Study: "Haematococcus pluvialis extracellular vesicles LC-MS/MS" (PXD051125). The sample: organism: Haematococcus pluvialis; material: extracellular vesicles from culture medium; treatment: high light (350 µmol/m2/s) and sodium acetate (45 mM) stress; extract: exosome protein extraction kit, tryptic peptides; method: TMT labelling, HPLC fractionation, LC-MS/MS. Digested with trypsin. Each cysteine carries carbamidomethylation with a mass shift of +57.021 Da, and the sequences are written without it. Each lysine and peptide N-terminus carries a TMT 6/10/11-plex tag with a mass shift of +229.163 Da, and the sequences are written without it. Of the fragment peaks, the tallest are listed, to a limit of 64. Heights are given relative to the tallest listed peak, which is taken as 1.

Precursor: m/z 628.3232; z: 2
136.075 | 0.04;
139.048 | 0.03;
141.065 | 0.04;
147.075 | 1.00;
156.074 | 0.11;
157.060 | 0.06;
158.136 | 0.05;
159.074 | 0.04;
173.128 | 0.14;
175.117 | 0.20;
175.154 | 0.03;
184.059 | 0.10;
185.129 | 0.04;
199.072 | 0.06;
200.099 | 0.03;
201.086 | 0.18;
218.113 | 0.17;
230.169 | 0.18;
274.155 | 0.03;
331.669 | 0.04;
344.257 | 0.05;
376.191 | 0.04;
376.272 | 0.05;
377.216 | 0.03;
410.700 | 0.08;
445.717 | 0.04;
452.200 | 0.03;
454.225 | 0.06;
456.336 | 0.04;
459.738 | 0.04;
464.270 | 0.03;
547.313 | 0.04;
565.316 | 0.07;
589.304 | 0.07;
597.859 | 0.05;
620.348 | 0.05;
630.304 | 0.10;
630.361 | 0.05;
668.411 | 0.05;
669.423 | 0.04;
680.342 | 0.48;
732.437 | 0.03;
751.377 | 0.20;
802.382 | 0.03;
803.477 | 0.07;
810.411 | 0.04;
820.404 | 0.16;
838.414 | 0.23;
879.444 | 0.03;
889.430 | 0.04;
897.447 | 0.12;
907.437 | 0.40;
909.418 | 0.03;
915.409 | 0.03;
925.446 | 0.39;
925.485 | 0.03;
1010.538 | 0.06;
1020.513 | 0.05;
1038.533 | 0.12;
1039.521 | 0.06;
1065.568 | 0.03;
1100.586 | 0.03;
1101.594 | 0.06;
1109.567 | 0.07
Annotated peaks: {"136.075": "Y immonium", "147.075": "y1+", "185.129": "int LA", "201.086": "y2-NH3+", "218.113": "y2+", "230.169": "cleaved tag", "464.270": "b2+", "547.313": "b3-H2O+", "565.316": "b3+", "680.342": "b4+", "751.377": "b5+", "820.404": "b6-H2O+", "838.414": "b6+", "897.447": "a7+", "907.437": "b7-H2O+", "925.446": "b7+", "1010.538": "a8+", "1020.513": "b8-H2O+", "1038.533": "b8+", "1109.567": "b9+"}
First choice: AYTDASSLAQ [very strong]
Elemental formula: C51[13C]4H87N12[15N]O20 | Calculated mass: 1254.6295 Da | Precursor mass error: +1.9 ppm | Explained intensity: 63% | Bonds covered: 8 of 9 | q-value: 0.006 | Cleavage: one end was not made by the enzyme | Order not fixed by the main ion series: A1-Y2